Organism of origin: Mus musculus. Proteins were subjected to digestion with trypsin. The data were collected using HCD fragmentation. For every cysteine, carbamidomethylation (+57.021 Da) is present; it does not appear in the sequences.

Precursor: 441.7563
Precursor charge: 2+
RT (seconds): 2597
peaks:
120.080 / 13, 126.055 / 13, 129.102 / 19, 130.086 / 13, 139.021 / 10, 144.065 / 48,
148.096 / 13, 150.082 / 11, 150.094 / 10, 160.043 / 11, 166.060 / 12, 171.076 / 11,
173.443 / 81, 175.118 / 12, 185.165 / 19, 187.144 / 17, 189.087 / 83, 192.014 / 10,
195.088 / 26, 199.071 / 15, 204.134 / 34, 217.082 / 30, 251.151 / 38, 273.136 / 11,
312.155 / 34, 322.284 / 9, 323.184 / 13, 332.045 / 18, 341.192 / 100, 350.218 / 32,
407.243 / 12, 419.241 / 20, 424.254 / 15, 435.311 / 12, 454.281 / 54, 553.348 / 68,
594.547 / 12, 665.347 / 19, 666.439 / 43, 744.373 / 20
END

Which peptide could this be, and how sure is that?
DTLVLHGK
Conf.: 0.99
Competing matches: none found

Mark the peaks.
341.19 is y3+; 189.09 is a2+; 553.35 is y5+; 454.28 is y4+; 666.44 is y6+; 251.15 is internal-LH; 204.13 is y2+; 312.16 is b3-H2O+; 350.22 is internal-VLH; 217.08 is b2+; 195.09 is internal-HG; 129.10 is y1-H2O+; 199.07 is b2-H2O+; 323.18 is y3-H2O+; 130.09 is y1-NH3+; 407.24 is internal-VLHG

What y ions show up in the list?
y2, y3, y4, y5 and y6.